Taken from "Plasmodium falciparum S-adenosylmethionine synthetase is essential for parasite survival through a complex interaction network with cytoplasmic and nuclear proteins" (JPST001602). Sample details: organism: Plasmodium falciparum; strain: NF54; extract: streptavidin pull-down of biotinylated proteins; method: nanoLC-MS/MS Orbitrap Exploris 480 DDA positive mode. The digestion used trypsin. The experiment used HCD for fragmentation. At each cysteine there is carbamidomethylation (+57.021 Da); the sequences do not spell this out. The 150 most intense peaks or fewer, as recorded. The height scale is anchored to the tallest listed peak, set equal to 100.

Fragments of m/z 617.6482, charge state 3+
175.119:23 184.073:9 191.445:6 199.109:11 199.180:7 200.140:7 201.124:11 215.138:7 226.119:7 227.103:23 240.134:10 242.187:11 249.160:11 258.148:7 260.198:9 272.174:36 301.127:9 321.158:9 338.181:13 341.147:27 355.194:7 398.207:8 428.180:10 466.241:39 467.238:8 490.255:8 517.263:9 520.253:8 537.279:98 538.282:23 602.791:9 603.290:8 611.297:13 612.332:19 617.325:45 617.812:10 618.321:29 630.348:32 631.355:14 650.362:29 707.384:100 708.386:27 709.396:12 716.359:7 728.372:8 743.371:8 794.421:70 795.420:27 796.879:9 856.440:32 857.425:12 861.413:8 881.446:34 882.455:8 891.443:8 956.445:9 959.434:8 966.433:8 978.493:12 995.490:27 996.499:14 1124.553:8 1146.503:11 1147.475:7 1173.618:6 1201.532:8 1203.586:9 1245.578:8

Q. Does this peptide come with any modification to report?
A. None.

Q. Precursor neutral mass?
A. Take the m/z, subtract 1.00728, multiply what remains by 3, and you get 1849.923 Da.

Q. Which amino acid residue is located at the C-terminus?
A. R, that is, arginine.

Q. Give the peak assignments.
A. 175.119 y1, 199.109 int(TP), 227.103 int(PE), 242.187 b2, 321.158 y2-NH3, 338.181 y2, 341.147 int(PEN), 355.194 b7-H2O++, 428.180 int(PENS), 466.241 y3, 520.253 y4-NH3, 537.279 y4, 538.282 y4 iso1, 602.791 y11-NH3++, 603.290 y11-NH3++ iso1, 611.297 y11++, 612.332 b6-H2O, 630.348 b6, 631.355 b6 iso1, 650.362 y5, 707.384 y6, 708.386 y6 iso1, 794.421 y7, 795.420 y7 iso1, 856.440 b8, 881.446 y8, 882.455 y8 iso1, 995.490 y9, 996.499 y9 iso1, 1203.586 y11-H2O

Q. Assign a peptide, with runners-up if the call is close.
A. IKGETTPENSSGLAQYR (prob. 0.99)

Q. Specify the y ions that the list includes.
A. y1, y2, y3, y4, y5, y6, y7, y8, y9 and y11.

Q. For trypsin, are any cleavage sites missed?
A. 1, on the C-terminal side of K2.

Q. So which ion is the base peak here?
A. m/z 707.384 represents y6, namely the last 6 residues (GLAQYR), charge 1+.

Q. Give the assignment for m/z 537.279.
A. m/z 537.279 = y4; the last 4 residues (AQYR), charge 1+.